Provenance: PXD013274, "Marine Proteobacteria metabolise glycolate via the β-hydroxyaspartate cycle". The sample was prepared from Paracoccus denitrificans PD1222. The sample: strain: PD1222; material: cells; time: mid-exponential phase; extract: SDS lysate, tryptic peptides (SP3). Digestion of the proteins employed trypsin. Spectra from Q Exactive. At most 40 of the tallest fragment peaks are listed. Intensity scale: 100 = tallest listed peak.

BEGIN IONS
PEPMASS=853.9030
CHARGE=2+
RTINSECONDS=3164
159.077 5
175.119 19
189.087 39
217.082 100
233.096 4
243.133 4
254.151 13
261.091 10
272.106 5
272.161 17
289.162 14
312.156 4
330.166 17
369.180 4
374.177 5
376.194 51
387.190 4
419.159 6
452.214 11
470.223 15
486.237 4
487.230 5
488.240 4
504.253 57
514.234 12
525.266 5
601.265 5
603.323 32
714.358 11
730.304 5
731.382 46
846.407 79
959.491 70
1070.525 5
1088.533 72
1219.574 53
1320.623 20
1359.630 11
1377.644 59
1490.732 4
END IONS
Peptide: SEIGTMELDQVQSNR
Confidence: 0.99
Calculated monoisotopic mass: 1705.7941 Da
Share of listed intensity explained: 96%
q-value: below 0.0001
Peak annotations: {"217.082": "b2+", "846.407": "y7+", "1088.533": "y9+", "959.491": "y8+", "1377.644": "y12+", "504.253": "y4+", "1219.574": "y10+", "376.194": "y3+", "731.382": "y6+", "189.087": "a2+", "603.323": "y5+", "1320.623": "y11+", "175.119": "y1+", "272.161": "internal-IGT", "330.166": "b3+", "470.223": "b5-H2O+", "289.162": "y2+", "254.151": "internal-IGT-H2O", "1359.630": "y12-H2O+", "714.358": "y6-NH3+", "261.091": "internal-ME", "419.159": "internal-GTME", "159.077": "internal-GT", "1070.525": "y9-H2O+", "601.265": "b6-H2O+", "730.304": "b7-H2O+", "374.177": "internal-MEL", "487.230": "y4-NH3+", "369.180": "b4-H2O+", "233.096": "internal-TM", "488.240": "b5+", "1490.732": "y13+", "243.133": "internal-EI", "312.156": "b3-H2O+", "387.190": "b4+"}